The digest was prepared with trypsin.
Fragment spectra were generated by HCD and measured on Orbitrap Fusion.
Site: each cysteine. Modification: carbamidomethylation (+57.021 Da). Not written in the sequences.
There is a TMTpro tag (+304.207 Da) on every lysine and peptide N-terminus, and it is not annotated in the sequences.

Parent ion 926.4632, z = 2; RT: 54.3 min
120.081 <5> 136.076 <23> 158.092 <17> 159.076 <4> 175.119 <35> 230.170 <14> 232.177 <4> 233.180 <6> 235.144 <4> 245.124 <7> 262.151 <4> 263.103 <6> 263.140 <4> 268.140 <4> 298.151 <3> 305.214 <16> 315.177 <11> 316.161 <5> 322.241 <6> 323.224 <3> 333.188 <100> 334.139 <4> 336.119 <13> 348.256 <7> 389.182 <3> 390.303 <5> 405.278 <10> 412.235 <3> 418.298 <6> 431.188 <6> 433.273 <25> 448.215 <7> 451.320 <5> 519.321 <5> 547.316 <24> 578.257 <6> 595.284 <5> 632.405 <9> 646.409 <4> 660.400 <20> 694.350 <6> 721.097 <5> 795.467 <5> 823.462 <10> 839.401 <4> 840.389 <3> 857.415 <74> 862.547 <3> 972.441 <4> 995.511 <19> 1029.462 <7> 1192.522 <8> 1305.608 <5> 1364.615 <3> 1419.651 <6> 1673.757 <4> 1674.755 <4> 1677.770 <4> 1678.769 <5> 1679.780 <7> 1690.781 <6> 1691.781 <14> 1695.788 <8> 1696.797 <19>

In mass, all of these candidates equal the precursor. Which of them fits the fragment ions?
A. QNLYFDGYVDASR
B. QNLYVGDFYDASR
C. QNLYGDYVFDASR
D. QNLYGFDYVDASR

C
Matched fragment ions of the b and y series: 12 for A, 12 for B, 17 for C and 13 for D.

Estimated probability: 99%
Annotated peaks:
333.188  y3
857.415  y7
175.119  y1
433.273  b1
547.316  b2
136.076  imm. Y
660.400  b3
995.511  b6
158.092  y1-NH3
305.214  intact tag
336.119  YGD internal
315.177  y3-H2O
405.278  a1
823.462  b4
632.405  a3
1192.522  y10
245.124  y2-NH3
1029.462  y9
448.215  y4
1419.651  y12
263.103  FD internal
431.188  y4-NH3
694.350  y6
578.257  y5-NH3
120.081  imm. F
316.161  y3-NH3
519.321  a2
595.284  y5
795.467  a4
1305.608  y11
263.140  YV internal
334.139  FDA internal
235.144  YV-CO internal
972.441  y8
159.076  AS internal
839.401  y7-H2O
262.151  y2
840.389  y7-NH3